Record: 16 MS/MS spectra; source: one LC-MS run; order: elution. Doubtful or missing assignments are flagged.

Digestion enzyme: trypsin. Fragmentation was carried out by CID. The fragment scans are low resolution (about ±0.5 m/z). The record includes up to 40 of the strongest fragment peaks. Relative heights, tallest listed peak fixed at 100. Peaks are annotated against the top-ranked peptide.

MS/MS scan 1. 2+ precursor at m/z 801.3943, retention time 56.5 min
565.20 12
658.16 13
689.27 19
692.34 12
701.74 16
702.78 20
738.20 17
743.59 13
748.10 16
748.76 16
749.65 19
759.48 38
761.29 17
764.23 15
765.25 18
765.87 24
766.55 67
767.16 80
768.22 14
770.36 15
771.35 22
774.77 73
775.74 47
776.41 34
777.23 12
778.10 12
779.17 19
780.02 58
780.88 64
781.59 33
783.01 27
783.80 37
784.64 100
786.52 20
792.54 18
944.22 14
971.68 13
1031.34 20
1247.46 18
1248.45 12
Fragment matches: 565.20 [y4], 781.59 [y6 +DT], 944.22 [y7 +Y], 1031.34 [y8 +S], 1247.46 [y10 +SE], 658.16 [b6], 764.23 [y6-17], 792.54 [parent-18^2+], 1248.45 [y10 13C]
Candidate: (+57.02)-LAISESYDTYINR
Match confidence: 30%
Lower-ranked matches: another sequence or form 70%

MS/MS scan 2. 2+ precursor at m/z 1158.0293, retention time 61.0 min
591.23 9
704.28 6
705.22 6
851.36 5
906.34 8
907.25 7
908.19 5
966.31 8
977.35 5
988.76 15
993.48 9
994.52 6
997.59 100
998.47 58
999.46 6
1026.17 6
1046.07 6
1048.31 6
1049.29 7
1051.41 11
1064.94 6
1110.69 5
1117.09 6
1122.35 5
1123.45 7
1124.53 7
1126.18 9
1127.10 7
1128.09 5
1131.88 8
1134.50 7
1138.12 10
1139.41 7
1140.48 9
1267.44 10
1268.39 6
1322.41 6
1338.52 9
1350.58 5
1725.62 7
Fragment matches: 591.23 [y5], 704.28 [y6 +I], 851.36 [y7 +F], 1051.41 [y9 +SL], 1267.44 [y11 +SE], 1338.52 [y12 +A], 997.59 [y20^2+], 906.34 [b9], 977.35 [b10 +A], 1048.31 [b11 +A], 1268.39 [y11 13C]
Candidate: (+57.02)-YTPSGQSGAAASESLFISNHAY
Match confidence: 40%
Lower-ranked matches: another sequence or form 60%

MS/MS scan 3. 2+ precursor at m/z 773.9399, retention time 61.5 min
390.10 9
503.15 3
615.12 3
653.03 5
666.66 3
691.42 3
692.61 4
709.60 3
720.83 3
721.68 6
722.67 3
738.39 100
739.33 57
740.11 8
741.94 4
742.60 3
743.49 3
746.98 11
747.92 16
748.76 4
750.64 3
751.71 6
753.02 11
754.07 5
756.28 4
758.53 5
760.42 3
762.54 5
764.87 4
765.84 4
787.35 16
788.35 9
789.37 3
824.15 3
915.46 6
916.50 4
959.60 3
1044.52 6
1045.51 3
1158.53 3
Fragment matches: 787.35 [y7], 915.46 [y8 +K], 1044.52 [y9 +E], 653.03 [y11^2+ +FL], 390.10 [b3 +(+57.02)-ANF], 503.15 [b4 +L], 760.42 [b6 +EK], 615.12 [b5-17], 764.87 [parent-18^2+], 788.35 [y7 13C], 916.50 [y8 13C], 1045.51 [y9 13C]
Candidate: (+57.02)-ANFLEKPVLGFVR
Match confidence: 35%
Lower-ranked matches: another sequence or form 65%

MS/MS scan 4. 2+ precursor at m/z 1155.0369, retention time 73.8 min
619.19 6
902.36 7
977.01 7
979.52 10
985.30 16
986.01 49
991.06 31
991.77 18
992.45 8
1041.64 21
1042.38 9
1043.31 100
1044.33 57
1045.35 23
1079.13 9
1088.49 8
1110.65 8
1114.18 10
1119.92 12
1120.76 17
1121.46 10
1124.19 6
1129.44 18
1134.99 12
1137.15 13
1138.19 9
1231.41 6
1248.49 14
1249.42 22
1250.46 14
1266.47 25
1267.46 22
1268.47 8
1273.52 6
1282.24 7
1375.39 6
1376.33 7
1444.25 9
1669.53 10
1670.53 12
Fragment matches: 619.19 [y5], 1043.31 [y9], 1375.39 [y12 +C(+57.02)AT], 1669.53 [y14 +FF], 991.06 [y17^2+ +PTI], 1041.64 [y18^2+ +T], 1266.47 [b11], 1248.49 [b11-18], 1249.42 [b11-17], 1044.33 [y9 13C], 1250.46 [b11-17 13C], 1267.46 [b11 13C], 1376.33 [y12 13C], 1670.53 [y14 13C]
Candidate: NLTPTIFFC(+57.02)ATPPDDGNLC(+57.02)R
Match confidence: 90%
Mass error: -1.0 ppm; Matched intensity: 53%; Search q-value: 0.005

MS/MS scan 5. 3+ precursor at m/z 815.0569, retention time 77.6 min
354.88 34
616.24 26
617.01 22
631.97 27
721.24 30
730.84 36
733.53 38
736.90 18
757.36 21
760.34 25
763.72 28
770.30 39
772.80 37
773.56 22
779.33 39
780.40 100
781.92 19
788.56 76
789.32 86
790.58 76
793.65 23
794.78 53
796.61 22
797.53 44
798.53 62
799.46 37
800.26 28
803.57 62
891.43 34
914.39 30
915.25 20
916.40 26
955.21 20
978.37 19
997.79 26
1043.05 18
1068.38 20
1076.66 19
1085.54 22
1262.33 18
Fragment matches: 631.97 [y12^2+], 914.39 [y16^2+], 616.24 [b5], 779.33 [b6 +Y], 1068.38 [b8 +C(+57.02)E], 721.24 [b12^2+], 757.36 [y6-17]
Candidate: QQFLVYC(+57.02)EIDGSGN(+0.98)GWTVLQK
Match confidence: 30%
Lower-ranked matches: QQFLVYC(+57.02)EIDGSGNGWTVLQ(+0.98)K 10%; another sequence or form 60%
Positional isomers that this scan does not fully resolve.

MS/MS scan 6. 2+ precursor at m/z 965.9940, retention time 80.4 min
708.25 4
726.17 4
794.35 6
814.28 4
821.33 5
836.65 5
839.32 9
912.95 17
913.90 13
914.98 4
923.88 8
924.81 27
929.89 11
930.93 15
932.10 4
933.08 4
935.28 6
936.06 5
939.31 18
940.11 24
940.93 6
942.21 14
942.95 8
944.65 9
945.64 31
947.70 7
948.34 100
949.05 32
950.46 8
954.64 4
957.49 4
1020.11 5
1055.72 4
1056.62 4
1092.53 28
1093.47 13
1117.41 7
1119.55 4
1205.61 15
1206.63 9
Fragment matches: 814.28 [b8]
Candidate: DVTSAINLC(+57.02)AN(+0.98)GALELLR
Match confidence: 25%
Lower-ranked matches: ISSIPNNLC(+57.02)QEQKMLR 15%; another sequence or form 60%
More than one peptide fits the precursor and some of the fragments.

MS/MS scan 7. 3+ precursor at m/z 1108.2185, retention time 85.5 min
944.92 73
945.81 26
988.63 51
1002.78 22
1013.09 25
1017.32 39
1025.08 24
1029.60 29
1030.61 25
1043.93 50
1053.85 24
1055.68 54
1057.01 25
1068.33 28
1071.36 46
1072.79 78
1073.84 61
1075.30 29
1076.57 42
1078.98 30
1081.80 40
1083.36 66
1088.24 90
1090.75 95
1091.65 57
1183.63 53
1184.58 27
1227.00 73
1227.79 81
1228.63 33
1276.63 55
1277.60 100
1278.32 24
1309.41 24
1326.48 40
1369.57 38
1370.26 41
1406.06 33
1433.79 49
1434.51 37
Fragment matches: 1090.75 [y18^2+], 1183.63 [y19^2+ +W], 1227.00 [y20^2+ +S], 1276.63 [y21^2+ +V], 1326.48 [y22^2+ +V], 1369.57 [y23^2+ +S], 1433.79 [y25^2+ +GA], 1013.09 [y27^3+ +GL], 1055.68 [y28^3+ +Q]
Candidate: TGQGLGASVVSWNDVIVAC(+57.02)APWQHWN(+0.98)VLEK
Match confidence: 20%
Lower-ranked matches: TGQGLGASVVSWN(+0.98)DVIVAC(+57.02)APWQHWNVLEK 20%; TGQGLGASVVSWNDVIVAC(+57.02)APWQ(+0.98)HWNVLEK 10%; another sequence or form 50%
Positional isomers that this scan does not fully resolve.

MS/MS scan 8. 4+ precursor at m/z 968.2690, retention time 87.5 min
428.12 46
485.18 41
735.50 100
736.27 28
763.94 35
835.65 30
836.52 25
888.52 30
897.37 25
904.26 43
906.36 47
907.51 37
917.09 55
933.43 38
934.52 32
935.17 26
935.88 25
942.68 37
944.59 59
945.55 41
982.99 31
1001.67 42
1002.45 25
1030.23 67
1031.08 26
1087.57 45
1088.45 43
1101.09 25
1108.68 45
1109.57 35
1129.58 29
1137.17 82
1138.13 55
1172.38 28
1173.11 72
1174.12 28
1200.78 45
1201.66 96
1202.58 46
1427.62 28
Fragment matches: 428.12 [y4], 904.26 [y8], 735.50 [y14^2+], 906.36 [y17^2+ +DVQ], 1101.09 [y20^2+ +YIL], 835.65 [b15^2+], 917.09 [b16^2+ +Y], 1030.23 [b18^2+ +IL], 1087.57 [b19^2+ +D], 1137.17 [b20^2+ +V], 1201.66 [b21^2+ +Q], 897.37 [y17-18^2+], 1427.62 [b26^2+ or y26^2+]
Candidate: (+57.02)-LLIHIPGQSQPSDLLYILDVQPQGGLLC(+57.02)STQPSPK
Match confidence: 15%
Lower-ranked matches: LLIH(+57.02)IPGQSQPSDLLYILDVQPQGGLLC(+57.02)STQPSPK 10%; LLIHIPGQSQPSD(+57.02)LLYILDVQPQGGLLC(+57.02)STQPSPK 5%; another sequence or form 70%
Positional isomers that this scan does not fully resolve.

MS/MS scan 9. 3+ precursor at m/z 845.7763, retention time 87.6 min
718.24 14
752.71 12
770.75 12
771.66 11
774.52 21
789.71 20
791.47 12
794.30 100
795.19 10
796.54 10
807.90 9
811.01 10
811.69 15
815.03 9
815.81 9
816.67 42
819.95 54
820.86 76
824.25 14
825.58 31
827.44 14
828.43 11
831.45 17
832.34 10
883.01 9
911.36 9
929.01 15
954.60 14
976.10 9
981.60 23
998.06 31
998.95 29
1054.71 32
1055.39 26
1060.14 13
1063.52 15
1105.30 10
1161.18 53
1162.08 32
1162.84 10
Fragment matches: 911.36 [y16^2+], 954.60 [y17^2+ +S], 998.06 [y18^2+ +S], 1161.18 [y22^2+], 1060.14 [b21^2+], 794.30 [b16-18^2+ or b9-18], 1054.71 [y19^2+ or b11]
Candidate: TIGGVISSPELAEDLTGTEILLER and a sodium ion in place of a proton (+21.982 Da), position not fixed by the fragments
Match confidence: 40%
Lower-ranked matches: another sequence or form 60%

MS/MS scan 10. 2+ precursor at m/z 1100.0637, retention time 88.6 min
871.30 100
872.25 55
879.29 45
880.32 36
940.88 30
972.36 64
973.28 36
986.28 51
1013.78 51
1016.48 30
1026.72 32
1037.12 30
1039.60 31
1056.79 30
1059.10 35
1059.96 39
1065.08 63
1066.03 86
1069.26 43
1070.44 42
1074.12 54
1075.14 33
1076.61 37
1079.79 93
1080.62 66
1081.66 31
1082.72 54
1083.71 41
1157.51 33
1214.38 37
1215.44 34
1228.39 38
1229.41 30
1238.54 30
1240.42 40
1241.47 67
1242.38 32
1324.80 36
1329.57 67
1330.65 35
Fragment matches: 879.29 [y7], 1240.42 [y10 +DFV]
Candidate: TMTVINNAIDFVQDNYVLK as its M+1 isotope
Match confidence: 45%
Lower-ranked matches: another sequence or form 55%

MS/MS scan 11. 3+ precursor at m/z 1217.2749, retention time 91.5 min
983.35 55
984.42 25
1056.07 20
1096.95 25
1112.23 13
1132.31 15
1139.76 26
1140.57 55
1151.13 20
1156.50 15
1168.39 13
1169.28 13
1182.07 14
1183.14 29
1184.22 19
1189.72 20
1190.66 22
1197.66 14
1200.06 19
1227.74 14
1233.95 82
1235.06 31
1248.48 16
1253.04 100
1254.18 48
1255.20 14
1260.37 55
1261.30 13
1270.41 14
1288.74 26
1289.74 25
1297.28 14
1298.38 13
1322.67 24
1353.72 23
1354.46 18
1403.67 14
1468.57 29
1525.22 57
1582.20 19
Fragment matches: 1096.95 [y18^2+], 1189.72 [y20^2+ +VS], 1297.28 [y22^2+ +QS], 1525.22 [y26^2+], 1353.72 [y23^2+ or b13-17]
Candidate: SSIAELNNNIQSVSDTSSVTFQYLTLLKDM(+15.99)WK as its M+1 isotope
Match confidence: 35%
Lower-ranked matches: SSIAELNNNIQSVSDTSSVTFQ(+0.98)YLTLLKDM(+15.99)WK 10%; SSIAELNNN(+0.98)IQSVSDTSSVTFQYLTLLKDM(+15.99)WK 5%; SSIAELNN(+0.98)NIQSVSDTSSVTFQYLTLLKDM(+15.99)WK 5%; another sequence or form 45%
A deamidated peptide is hard to tell from a heavier isotope of the unmodified one.

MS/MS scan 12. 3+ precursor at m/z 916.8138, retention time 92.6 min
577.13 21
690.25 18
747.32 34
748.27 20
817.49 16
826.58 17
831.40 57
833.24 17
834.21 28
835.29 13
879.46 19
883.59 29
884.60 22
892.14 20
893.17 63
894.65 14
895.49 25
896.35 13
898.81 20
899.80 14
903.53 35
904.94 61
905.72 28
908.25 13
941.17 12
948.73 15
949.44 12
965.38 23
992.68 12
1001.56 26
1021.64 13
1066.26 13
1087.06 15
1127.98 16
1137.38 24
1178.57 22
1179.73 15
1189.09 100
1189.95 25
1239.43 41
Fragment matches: -
Candidate: no confident match

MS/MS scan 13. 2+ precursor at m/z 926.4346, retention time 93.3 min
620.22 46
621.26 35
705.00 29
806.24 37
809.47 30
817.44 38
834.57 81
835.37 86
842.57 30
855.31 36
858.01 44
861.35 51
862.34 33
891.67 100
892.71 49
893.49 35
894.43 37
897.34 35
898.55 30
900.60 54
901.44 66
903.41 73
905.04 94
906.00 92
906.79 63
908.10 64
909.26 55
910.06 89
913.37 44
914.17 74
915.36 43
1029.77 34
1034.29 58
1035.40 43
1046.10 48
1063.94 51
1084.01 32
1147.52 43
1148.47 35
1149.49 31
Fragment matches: 620.22 [y5], 806.24 [y6 +W], 1034.29 [y8 +DL], 1147.52 [y9 +L], 705.00 [b6], 1035.40 [y8 13C], 1148.47 [y9 13C]
Candidate: (+57.02)-DC(+57.02)GTDVLDLWTLMQK
Match confidence: 25%
Lower-ranked matches: another sequence or form 75%

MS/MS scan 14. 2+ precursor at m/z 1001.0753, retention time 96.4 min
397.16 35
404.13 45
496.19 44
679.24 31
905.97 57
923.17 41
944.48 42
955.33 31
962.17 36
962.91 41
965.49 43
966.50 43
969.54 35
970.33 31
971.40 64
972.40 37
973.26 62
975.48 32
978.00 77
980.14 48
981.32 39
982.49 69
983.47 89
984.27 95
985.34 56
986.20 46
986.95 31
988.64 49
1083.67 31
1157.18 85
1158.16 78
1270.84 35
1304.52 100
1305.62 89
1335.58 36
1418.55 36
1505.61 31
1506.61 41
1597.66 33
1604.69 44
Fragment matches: 404.13 [y3 +AWK], 1304.52 [y11], 1418.55 [y12 +N], 1505.61 [y13 +S], 1604.69 [y14 +V], 397.16 [b3 +(+57.02)-LLI], 496.19 [b4 +V], 1335.58 [b12], 1597.66 [b14 +YV], 679.24 [b6-18], 1305.62 [y11 13C]
Candidate: (+57.02)-LLIVSNPVDILTYVAWK
Match confidence: 35%
Lower-ranked matches: another sequence or form 65%

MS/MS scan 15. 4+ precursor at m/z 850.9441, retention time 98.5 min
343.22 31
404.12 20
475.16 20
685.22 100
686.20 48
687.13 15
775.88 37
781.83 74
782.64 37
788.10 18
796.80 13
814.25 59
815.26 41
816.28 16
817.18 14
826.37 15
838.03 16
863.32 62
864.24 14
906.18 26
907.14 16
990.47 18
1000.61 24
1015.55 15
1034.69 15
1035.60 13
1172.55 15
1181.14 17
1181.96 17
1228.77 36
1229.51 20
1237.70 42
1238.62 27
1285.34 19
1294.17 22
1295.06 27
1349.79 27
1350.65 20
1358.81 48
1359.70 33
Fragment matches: 404.12 [y4], 475.16 [y5 +A], 685.22 [y7 +PL], 343.22 [y7^2+], 814.25 [y8 +E], 1034.69 [y28^3+], 1181.14 [b21^2+], 1237.70 [b22^2+ +L], 1294.17 [b23^2+ +I], 863.32 [b23^3+], 1358.81 [b24^2+ +E], 906.18 [b24^3+], 796.80 [b15-18^2+], 1228.77 [b22-18^2+], 1285.34 [b23-18^2+], 1349.79 [b24-18^2+], 1172.55 [b21-17^2+ or b21-18^2+], 686.20 [y7 13C]
Candidate: EGISQEALHTQMLTAVQEISH(+57.02)LIEPLASAAR
Match confidence: 10%
Lower-ranked matches: (+57.02)-EGISQEALHTQMLTAVQEISHLIEPLASAAR 10%; EGISQEALH(+57.02)TQMLTAVQEISHLIEPLASAAR 5%; another sequence or form 75%
Positional isomers that this scan does not fully resolve.

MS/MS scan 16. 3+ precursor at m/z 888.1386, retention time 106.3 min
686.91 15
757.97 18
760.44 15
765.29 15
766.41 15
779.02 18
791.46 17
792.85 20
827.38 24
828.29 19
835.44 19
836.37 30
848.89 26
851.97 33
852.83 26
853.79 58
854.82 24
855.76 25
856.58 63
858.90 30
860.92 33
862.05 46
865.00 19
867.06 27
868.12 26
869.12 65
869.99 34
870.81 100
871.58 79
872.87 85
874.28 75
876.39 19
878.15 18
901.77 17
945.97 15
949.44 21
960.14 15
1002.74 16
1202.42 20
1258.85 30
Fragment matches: 765.29 [y6], 686.91 [b11^2+], 792.85 [b13^2+ +VL], 836.37 [b14^2+ +S], 949.44 [b16^2+ +LL], 1202.42 [b20^2+], 1258.85 [b21^2+ +I], 827.38 [b14-18^2+]
Candidate: (+57.02)-IEKELEAVC(+57.02)QDVLSLLDNYLIK
Match confidence: 35%
Lower-ranked matches: another sequence or form 65%